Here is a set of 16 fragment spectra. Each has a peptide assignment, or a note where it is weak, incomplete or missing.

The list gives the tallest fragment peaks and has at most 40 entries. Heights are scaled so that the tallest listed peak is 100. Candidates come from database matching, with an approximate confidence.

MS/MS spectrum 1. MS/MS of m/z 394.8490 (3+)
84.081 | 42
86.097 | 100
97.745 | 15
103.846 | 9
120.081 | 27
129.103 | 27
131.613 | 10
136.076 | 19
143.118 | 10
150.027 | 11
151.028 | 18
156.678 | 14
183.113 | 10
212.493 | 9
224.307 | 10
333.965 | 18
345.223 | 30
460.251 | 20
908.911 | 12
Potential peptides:
  MSMGYFTFAK (0.60)
  other (0.40)
Precursor neutral mass: 1181.525 Da
Identified fragments: immonium K-NH3 = 84.081, immonium F = 120.081, y_1-H2O = 129.103, immonium Y = 136.076, y_3++ = 183.113

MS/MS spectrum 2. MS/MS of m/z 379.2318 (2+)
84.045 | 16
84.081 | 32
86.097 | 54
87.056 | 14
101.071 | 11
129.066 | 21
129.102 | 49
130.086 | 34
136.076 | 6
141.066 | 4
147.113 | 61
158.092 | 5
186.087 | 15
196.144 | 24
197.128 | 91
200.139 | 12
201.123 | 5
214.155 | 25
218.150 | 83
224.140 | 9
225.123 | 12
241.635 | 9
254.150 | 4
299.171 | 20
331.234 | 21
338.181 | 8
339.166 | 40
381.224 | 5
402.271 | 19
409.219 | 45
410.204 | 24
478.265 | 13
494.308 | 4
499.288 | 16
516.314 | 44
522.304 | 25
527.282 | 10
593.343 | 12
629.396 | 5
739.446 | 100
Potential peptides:
  QINAIAK (0.99)
Precursor error: -0.4 ppm | Intensity explained: 71% | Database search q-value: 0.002 | Precursor neutral mass: 756.449 Da | Order not fixed by the main ion series: none
Identified fragments: immonium Q-NH3 = 84.045, immonium K-NH3 = 84.081, immonium L/I = 86.097, immonium N = 87.056, a_1 = 101.071, y_1-H2O = 129.102, y_1-NH3 = 130.086, y_1 = 147.113, NA-CO internal = 158.092, NA internal = 186.087, y_2-H2O = 200.139, y_2-NH3 = 201.123, a_2 = 214.155, y_2 = 218.150, b_2-H2O = 224.140, b_2-NH3 = 225.123, INA internal = 299.171, y_3 = 331.234, b_3-H2O = 338.181, b_3-NH3 = 339.166, y_4 = 402.271, b_4-H2O = 409.219, b_4-NH3 = 410.204, y_5-NH3 = 499.288, y_5 = 516.314, b_5-H2O = 522.304, b_6-H2O = 593.343, y_6 = 629.396

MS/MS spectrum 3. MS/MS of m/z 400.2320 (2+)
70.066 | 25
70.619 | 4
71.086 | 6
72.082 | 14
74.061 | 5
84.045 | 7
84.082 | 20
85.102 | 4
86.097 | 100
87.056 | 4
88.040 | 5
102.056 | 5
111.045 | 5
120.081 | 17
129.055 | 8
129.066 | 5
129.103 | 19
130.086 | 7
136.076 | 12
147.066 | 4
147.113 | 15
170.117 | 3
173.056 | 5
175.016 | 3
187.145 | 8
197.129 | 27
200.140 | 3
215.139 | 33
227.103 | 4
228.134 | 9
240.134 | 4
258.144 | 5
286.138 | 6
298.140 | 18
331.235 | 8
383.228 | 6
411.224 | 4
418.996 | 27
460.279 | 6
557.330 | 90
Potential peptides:
  EIPEALK (0.75)
  other (0.25)
Precursor neutral mass: 798.449 Da
Identified fragments: immonium P = 70.066, immonium E-H2O = 84.045, immonium K-NH3 = 84.082, immonium L/I = 86.097, a_1 = 102.056, y_1-H2O = 129.103, y_1-NH3 = 130.086, y_1 = 147.113, a_2 = 215.139, PE internal = 227.103, PEA internal = 298.140, y_3 = 331.235, IPEA internal = 411.224, y_4 = 460.279, y_5 = 557.330

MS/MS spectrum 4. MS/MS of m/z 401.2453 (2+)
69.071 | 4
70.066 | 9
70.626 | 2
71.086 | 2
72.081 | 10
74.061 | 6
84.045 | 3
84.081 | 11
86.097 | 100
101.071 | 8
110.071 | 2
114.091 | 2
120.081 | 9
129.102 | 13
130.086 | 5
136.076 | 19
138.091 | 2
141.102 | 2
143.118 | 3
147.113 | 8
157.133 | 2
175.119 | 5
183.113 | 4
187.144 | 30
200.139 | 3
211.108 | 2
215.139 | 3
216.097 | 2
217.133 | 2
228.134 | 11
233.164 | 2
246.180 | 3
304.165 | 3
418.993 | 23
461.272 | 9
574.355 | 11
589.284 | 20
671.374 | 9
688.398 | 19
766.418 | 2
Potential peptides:
  INLSQVK (0.90)
Precursor error: +0.6 ppm | Intensity explained: 59% | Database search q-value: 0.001 | Source protein: Alpha-2-macroglobulin family protein (SAMN05444388_103406, A0A1M5LCA2) | Precursor neutral mass: 800.476 Da | Order not fixed by the main ion series: S4-Q5
Identified fragments: immonium V = 72.081, immonium Q-NH3 = 84.045, immonium K-NH3 = 84.081, immonium L/I = 86.097, immonium Q = 101.071, y_1-H2O = 129.102, y_1-NH3 = 130.086, y_1 = 147.113, a_2 = 200.139, b_2-NH3 = 211.108, SQ internal = 216.097, b_2 = 228.134, y_2 = 246.180, y_4 = 461.272, y_5 = 574.355, y_6-NH3 = 671.374, y_6 = 688.398

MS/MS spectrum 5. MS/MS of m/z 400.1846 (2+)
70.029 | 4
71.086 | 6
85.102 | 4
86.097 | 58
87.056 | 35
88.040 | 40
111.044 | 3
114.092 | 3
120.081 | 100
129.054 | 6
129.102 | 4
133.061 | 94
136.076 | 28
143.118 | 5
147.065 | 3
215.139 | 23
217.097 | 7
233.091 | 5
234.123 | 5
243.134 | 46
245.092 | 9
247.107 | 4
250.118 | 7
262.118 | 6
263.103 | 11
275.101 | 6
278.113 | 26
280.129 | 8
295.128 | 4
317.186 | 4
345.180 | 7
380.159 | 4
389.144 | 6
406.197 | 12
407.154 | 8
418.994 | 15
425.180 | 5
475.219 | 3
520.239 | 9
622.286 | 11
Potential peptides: no reliable match
Precursor neutral mass: 798.355 Da

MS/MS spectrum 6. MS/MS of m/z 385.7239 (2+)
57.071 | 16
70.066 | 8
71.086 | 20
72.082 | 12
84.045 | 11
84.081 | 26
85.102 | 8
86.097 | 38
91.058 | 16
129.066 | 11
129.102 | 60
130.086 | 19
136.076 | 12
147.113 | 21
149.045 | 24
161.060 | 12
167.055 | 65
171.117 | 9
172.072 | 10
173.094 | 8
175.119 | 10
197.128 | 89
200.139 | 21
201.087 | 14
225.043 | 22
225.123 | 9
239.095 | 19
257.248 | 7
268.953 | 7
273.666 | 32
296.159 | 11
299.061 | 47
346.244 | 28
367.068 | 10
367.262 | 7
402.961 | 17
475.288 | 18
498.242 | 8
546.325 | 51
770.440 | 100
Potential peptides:
  [-17.0265]-QIAEAKK (0.60)
  other (0.40)
Precursor neutral mass: 769.433 Da
Identified fragments: a_1 = 84.045, immonium K-NH3 = 84.081, immonium L/I = 86.097, y_1-H2O = 129.102, y_1-NH3 = 130.086, y_1 = 147.113, a_2 = 197.128, b_2 = 225.123, y_5++ = 273.666, b_3 = 296.159, y_3 = 346.244, y_4 = 475.288, y_5 = 546.325, prec = 770.440

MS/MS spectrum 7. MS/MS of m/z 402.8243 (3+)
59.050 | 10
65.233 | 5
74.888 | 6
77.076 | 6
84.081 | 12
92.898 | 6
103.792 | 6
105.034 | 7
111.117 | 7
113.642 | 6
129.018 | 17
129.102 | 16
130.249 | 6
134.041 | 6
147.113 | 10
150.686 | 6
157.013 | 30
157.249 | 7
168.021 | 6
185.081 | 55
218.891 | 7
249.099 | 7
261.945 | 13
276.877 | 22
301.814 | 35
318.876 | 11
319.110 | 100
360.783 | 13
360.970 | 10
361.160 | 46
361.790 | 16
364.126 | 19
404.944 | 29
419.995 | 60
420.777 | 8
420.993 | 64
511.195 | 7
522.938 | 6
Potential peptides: no reliable match
Precursor neutral mass: 1205.451 Da

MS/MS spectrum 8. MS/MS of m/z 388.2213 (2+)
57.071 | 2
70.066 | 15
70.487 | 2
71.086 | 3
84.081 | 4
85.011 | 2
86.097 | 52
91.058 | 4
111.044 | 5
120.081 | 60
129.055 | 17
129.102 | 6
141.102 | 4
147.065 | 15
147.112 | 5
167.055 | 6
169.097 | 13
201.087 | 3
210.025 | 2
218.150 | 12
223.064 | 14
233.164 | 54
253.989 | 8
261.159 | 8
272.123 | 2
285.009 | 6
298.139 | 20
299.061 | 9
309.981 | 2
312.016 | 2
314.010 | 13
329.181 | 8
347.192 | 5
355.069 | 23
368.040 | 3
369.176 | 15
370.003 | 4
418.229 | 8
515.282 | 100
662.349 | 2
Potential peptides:
  LFPAEAK (0.95)
Precursor error: +0.6 ppm | Intensity explained: 74% | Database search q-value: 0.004 | Source protein: Endothelin-converting enzyme/putative endopeptidase (SAMN05444388_108136, A0A1M5RHI3) | Precursor neutral mass: 774.428 Da | Order not fixed by the main ion series: none
Identified fragments: immonium P = 70.066, immonium K-NH3 = 84.081, immonium L/I = 86.097, immonium F = 120.081, y_1-H2O = 129.102, PA-CO internal = 141.102, y_1 = 147.112, PA internal = 169.097, AE internal = 201.087, y_2 = 218.150, a_2 = 233.164, b_2 = 261.159, AEA internal = 272.123, PAE internal = 298.139, y_3-H2O = 329.181, y_3 = 347.192, PAEA internal = 369.176, y_4 = 418.229, y_5 = 515.282, y_6 = 662.349

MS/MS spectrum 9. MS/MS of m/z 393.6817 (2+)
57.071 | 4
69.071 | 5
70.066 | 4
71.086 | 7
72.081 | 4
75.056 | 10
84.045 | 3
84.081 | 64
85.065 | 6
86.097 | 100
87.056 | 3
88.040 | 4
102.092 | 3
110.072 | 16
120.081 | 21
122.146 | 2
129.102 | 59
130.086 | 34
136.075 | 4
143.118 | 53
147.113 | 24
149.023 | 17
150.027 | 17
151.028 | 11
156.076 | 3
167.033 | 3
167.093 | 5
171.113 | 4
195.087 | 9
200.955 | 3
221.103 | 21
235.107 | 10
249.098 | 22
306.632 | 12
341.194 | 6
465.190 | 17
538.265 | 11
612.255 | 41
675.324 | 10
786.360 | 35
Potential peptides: no reliable match
Precursor neutral mass: 785.349 Da

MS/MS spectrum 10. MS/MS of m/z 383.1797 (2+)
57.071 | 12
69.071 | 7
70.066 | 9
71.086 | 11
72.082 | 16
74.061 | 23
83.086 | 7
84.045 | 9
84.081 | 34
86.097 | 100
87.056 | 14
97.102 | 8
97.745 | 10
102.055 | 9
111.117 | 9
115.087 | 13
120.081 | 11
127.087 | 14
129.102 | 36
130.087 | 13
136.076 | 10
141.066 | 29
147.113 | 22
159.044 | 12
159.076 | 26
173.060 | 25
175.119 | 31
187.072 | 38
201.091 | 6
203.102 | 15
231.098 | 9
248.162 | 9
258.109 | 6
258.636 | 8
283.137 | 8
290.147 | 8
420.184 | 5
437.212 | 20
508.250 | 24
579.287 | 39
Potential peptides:
  ADAAFDR (0.85)
  other (0.15)
Precursor error: -0.6 ppm | Intensity explained: 29% | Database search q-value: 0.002 | Source protein: Tetratricopeptide repeat-containing protein (SAMN05444388_1117, A0A1M5T6F1) | Precursor neutral mass: 764.345 Da | Order not fixed by the main ion series: A1-D2
Identified fragments: immonium F = 120.081, a_2 = 159.076, y_1 = 175.119, b_2 = 187.072, b_3 = 258.109, y_2 = 290.147, y_3-NH3 = 420.184, y_3 = 437.212, y_4 = 508.250, y_5 = 579.287

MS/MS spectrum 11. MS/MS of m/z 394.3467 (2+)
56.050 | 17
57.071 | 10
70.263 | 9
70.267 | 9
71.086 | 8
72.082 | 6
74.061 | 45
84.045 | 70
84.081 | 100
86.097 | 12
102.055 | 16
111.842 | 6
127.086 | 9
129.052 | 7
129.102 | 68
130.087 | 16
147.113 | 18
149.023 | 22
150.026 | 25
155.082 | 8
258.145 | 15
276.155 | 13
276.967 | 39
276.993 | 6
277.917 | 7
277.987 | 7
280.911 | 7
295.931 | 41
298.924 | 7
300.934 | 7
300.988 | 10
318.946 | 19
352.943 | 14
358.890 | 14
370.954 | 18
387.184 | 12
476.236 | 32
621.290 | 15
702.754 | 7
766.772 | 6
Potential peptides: not identified
Precursor neutral mass: 786.679 Da

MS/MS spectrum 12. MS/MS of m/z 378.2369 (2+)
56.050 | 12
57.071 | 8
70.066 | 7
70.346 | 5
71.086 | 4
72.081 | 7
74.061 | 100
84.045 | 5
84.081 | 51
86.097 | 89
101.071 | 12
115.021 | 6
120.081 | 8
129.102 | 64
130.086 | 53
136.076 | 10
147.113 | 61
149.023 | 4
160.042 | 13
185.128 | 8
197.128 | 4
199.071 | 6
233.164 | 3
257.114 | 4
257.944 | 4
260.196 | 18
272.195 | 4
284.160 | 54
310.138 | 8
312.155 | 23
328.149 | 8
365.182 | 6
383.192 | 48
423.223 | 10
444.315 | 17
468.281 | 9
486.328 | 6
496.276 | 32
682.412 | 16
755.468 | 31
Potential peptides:
  [-17.0265]-QLSALIK (0.50)
  other (0.50)
Precursor neutral mass: 754.459 Da
Identified fragments: a_1 = 84.045, immonium K-NH3 = 84.081, immonium L/I = 86.097, immonium Q = 101.071, y_1-H2O = 129.102, y_1-NH3 = 130.086, y_1 = 147.113, AL internal = 185.128, a_2 = 197.128, y_2 = 260.196, a_3 = 284.160, b_3 = 312.155, b_4-H2O = 365.182, b_4 = 383.192, y_4 = 444.315, a_5 = 468.281, b_5 = 496.276, prec = 755.468

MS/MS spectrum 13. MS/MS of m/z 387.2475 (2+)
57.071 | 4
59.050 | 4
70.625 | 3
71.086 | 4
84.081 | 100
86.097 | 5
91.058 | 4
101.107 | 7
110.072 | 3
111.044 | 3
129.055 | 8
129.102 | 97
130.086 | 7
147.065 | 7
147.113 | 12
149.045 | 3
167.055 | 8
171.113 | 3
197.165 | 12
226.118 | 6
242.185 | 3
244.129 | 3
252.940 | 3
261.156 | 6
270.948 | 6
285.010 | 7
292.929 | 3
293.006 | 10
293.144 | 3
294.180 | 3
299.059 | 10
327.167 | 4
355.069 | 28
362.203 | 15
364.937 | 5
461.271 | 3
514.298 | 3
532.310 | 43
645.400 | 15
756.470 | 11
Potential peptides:
  KIAVTNK (0.98)
Precursor error: -0.3 ppm | Intensity explained: 66% | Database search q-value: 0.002 | Precursor neutral mass: 772.480 Da | Order not fixed by the main ion series: none
Identified fragments: immonium K-NH3 = 84.081, immonium L/I = 86.097, a_1 = 101.107, y_1-H2O = 129.102, y_1-NH3 = 130.086, y_1 = 147.113, b_2 = 242.185, y_2-NH3 = 244.129, y_2 = 261.156, y_3 = 362.203, y_4 = 461.271, y_5-H2O = 514.298, y_5 = 532.310, y_6 = 645.400

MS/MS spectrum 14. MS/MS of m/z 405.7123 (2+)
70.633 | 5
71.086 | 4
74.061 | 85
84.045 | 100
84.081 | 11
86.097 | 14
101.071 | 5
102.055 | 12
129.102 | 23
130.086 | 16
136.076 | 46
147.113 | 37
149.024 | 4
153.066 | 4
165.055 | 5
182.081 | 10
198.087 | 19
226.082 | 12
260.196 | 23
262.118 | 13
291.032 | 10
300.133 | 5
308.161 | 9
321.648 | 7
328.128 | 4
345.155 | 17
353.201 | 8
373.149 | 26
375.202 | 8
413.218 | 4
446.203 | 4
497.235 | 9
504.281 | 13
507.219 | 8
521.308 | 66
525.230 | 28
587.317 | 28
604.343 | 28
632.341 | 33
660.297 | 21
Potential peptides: unknown
Precursor neutral mass: 809.410 Da

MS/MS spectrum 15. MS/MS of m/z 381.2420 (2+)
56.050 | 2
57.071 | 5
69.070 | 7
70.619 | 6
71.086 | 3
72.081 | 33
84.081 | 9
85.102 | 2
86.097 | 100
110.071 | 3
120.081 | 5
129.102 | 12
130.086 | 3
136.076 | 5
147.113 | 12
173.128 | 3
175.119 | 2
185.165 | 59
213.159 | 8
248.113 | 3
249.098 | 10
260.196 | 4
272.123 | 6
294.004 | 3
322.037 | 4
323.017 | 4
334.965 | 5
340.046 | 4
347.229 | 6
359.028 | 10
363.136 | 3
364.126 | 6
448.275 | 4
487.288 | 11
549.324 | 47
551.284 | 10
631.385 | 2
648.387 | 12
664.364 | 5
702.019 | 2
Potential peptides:
  IVTTSIK (0.95)
Precursor error: -0.0 ppm | Intensity explained: 70% | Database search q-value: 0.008 | Precursor neutral mass: 760.469 Da | Order not fixed by the main ion series: none
Identified fragments: immonium V = 72.081, immonium K-NH3 = 84.081, immonium L/I = 86.097, y_1-H2O = 129.102, y_1-NH3 = 130.086, y_1 = 147.113, a_2 = 185.165, b_2 = 213.159, y_2 = 260.196, y_3 = 347.229, y_4 = 448.275, y_5 = 549.324, y_6 = 648.387

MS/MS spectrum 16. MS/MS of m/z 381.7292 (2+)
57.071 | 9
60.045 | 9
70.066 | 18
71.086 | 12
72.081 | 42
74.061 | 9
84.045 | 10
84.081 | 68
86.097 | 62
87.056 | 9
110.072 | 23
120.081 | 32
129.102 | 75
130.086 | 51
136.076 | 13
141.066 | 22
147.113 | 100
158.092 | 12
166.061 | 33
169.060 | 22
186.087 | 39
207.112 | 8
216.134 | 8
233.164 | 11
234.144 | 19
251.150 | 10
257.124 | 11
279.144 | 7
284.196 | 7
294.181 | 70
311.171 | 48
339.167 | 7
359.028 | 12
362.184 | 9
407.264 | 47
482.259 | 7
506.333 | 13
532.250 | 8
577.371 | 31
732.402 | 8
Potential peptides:
  ANAVIFK (0.90)
Precursor error: +0.4 ppm | Intensity explained: 69% | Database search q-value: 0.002 | Source protein: Uncharacterized protein (SAMN05444388_101165, A0A1M5FY94) | Precursor neutral mass: 761.444 Da | Order not fixed by the main ion series: A1-N2
Identified fragments: immonium V = 72.081, immonium K-NH3 = 84.081, immonium L/I = 86.097, immonium N = 87.056, immonium F = 120.081, y_1-H2O = 129.102, y_1-NH3 = 130.086, y_1 = 147.113, a_2 = 158.092, b_2-NH3 = 169.060, b_2 = 186.087, b_3 = 257.124, AVI internal = 284.196, y_2 = 294.181, b_4-NH3 = 339.167, y_3 = 407.264, y_4 = 506.333, y_5 = 577.371

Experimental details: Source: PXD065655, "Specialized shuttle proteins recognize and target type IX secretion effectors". Source organism: Flavobacterium johnsoniae. Cells cross-linked with DSSO, lysed in DDM, anti-GFP agarose pull-down, short SDS-PAGE stacking, in-gel trypsin digest; nanoLC C18 50 cm, Q Exactive Plus, data-dependent top-10 HCD, label-free quantification. Protein cleavage by trypsin. The data come from Q Exactive Plus. Fragment m/z values are singly charged equivalents where a charge could be assigned, and as recorded otherwise.